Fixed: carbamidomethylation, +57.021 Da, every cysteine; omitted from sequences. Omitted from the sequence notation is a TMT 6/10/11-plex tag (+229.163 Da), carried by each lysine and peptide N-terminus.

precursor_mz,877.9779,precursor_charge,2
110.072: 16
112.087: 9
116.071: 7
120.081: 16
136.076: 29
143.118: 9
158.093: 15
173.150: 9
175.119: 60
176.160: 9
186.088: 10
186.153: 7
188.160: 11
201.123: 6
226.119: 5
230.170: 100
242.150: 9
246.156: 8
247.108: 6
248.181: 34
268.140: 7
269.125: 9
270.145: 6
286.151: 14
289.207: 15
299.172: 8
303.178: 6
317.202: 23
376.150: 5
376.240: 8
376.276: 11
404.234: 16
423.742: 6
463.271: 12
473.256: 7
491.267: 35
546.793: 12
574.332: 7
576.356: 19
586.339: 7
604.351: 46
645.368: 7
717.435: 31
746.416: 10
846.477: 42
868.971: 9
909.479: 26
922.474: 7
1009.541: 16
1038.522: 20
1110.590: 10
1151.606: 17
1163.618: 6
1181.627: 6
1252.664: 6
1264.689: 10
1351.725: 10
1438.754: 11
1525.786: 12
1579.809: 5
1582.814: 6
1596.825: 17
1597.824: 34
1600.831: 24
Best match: SSSLIEYTAASLQR
Estimated confidence: very high
Runners-up: nothing close
Modifications: only the fixed ones
Chemical formula: C73[13C]4H128N19[15N]O26
Error: -0.0 ppm
Backbone bonds with an ion: 12 of 13
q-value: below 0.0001
From protein: Histidinol dehydrogenase (hisD, Q5MZ26)
Residues: 391-404
Organism: Synechococcus sp.
Residues the ladder does not order: S11-L12
Ions assigned: 112.087 [imm. R-NH3], 136.076 [imm. Y], 158.093 [y1-NH3], 175.119 [y1], 201.123 [int. SL], 230.170 [cleaved tag], 242.150 [int. LQ], 286.151 [y2-NH3], 289.207 [a1], 303.178 [y2], 317.202 [b1], 376.240 [a2], 404.234 [b2], 463.271 [a3], 473.256 [b3-H2O], 491.267 [b3], 574.332 [y5], 576.356 [a4], 586.339 [b4-H2O], 604.351 [b4], 645.368 [y6], 717.435 [b5], 746.416 [y7], 846.477 [b6], 868.971 [p-H2O++], 909.479 [y8], 1009.541 [b7], 1038.522 [y9], 1110.590 [b8], 1151.606 [y10], 1163.618 [b9-H2O], 1181.627 [b9], 1252.664 [b10], 1264.689 [y11], 1351.725 [y12], 1438.754 [y13]

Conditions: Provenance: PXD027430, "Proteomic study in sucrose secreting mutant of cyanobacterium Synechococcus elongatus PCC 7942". The sample is from Synechococcus elongatus PCC 7942 = FACHB-805. Sample details: strain: PCC 7942. The protease here was trypsin. Instrument = Q Exactive HF.